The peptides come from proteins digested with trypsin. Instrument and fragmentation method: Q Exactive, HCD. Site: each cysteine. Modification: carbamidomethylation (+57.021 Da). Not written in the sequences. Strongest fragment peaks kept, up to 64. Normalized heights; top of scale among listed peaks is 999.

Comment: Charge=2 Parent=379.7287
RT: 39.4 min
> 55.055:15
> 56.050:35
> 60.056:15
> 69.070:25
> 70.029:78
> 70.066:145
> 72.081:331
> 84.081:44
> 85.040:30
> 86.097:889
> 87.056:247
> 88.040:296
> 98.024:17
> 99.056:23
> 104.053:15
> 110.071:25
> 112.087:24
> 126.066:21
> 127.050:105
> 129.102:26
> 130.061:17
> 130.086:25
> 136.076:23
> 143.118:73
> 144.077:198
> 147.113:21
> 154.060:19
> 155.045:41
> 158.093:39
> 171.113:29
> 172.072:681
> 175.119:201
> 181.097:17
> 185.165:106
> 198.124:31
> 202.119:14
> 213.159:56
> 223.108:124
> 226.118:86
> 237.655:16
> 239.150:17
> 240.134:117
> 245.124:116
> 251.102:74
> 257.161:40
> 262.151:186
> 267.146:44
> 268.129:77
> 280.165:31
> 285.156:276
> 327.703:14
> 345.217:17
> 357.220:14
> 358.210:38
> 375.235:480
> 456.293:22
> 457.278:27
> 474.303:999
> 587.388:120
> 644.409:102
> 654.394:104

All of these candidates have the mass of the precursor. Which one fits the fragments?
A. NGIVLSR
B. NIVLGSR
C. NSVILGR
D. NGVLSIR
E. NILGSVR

A, namely NGIVLSR. b and y ions with a match: 9 for A, 3 for B, 2 for C, 5 for D and 2 for E.

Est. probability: 99%
Fragment annotation: 175.119 y1; 262.151 y2; 375.235 y3; 474.303 y4; 237.655 y4²⁺; 587.388 y5; 644.409 y6; 172.072 b2; 285.156 b3; 158.093 y1-NH3; 245.124 y2-NH3; 357.220 y3-H2O; 358.210 y3-NH3; 456.293 y4-H2O; 457.278 y4-NH3; 154.060 b2-H2O; 155.045 b2-NH3; 267.146 b3-H2O; 268.129 b3-NH3; 87.056 a1; 144.077 a2; 257.161 a3; 143.118 internal GI-CO; 171.113 internal GI; 185.165 internal IV-CO; 213.159 internal IV; 72.081 imm(V); 86.097 imm(L/I); 112.087 imm(R-NH3)